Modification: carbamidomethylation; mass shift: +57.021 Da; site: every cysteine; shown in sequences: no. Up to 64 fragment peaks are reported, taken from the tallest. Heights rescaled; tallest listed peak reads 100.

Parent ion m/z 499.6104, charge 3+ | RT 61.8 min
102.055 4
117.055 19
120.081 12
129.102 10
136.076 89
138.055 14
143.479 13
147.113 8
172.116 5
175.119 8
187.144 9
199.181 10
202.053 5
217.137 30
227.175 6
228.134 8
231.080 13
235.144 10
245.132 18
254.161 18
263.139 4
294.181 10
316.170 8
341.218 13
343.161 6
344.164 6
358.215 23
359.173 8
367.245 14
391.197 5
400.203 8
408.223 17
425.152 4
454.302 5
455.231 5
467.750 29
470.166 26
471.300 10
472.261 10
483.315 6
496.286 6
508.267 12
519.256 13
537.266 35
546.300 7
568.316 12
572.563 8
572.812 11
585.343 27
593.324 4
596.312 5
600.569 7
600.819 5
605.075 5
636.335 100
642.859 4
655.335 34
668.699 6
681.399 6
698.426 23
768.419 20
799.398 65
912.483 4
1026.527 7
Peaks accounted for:
102.055	immonium E
120.081	immonium F
129.102	y1-H2O
136.076	immonium Y
147.113	y1
199.181	int II-CO
217.137	a2
227.175	int II
228.134	int LN
235.144	int YV-CO
245.132	b2
263.139	int YV
294.181	y2
341.218	int ILN
343.161	int VEN
358.215	b3
391.197	y3-NH3
400.203	y6++
408.223	y3
454.302	int IILN
471.300	b4
519.256	y4-H2O
537.266	y4
568.316	b5-NH3
585.343	b5
636.335	y5
681.399	b6-NH3
698.426	b6
799.398	y6
912.483	y7
1026.527	y8
Best match: MIILNIYVENFK, 99%
Calculated mass: 1495.8109 Da
Intensity explained: 63%
Backbone bonds with an ion: 10 of 11
Source protein: Chromosome condensation protein dpy-27 (dpy-27, P48996)
Protein's organism: Caenorhabditis elegans
Order taken from the database: M1-I2

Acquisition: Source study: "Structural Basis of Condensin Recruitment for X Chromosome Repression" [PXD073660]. This sample is of Caenorhabditis elegans origin. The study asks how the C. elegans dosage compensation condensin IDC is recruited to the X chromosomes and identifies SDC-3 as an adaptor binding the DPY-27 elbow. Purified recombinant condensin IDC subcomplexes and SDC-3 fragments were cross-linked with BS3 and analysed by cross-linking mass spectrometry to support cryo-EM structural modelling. Experimental condition: treatment: BS3 cross-linking; dose: 0.5 mM BS3; extract: in-gel trypsin digest of cross-linked bands. Proteins were subjected to digestion with trypsin. Instrument | Orbitrap Ascend.